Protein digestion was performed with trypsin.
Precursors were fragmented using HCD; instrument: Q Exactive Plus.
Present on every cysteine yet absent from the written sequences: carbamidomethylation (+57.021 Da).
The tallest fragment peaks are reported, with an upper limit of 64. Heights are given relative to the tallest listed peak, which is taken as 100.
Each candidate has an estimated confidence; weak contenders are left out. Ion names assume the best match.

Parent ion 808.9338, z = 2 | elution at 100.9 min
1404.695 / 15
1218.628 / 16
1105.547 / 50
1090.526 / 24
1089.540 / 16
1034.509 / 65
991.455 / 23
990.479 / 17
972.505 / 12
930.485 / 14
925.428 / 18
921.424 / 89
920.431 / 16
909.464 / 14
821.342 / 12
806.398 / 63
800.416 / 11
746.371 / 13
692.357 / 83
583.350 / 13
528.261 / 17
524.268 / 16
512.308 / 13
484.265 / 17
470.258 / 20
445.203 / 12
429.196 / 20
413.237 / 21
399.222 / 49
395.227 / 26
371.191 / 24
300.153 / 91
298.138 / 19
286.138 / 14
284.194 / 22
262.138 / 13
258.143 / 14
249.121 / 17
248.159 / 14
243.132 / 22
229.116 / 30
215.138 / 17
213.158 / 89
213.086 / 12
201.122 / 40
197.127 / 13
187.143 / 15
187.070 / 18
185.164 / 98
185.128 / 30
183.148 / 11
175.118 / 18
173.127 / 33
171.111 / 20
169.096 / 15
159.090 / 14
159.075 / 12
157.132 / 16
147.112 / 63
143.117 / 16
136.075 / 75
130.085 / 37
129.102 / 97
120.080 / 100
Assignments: 120.080: immonium F, 185.164: a2, 129.102: y1-H2O, 300.153: internal-LAD, 921.424: y8, 213.158: b2, 692.357: y6, 1034.509: y9, 147.112: y1, 806.398: y7, 1105.547: y10, 399.222: b4, 201.122: internal-DL-CO, 130.085: y1-NH3, 229.116: internal-DL, 185.128: internal-LA, 395.227: y3, 371.191: internal-ADLA, 284.194: b3, 413.237: internal-LADL, 298.138: internal-PAE, 187.070: internal-AD, 249.121: internal-FT, 524.268: y4, 1218.628: y11, 157.132: internal-LA-CO, 169.096: internal-PA, 1404.695: y13, 248.159: y2, 512.308: b5, 159.075: internal-AD-CO, 445.203: internal-PAEF, 800.416: precursor-NH3++
Proposed sequence: VLADLALN[Deamidated]NPAEFTK
Reliability: 95%
Runners-up: none in contention
Modifications: deamidation on N8
Measured neutral mass: 1615.853 Da
Order taken from the database: V1-L2, P10-A11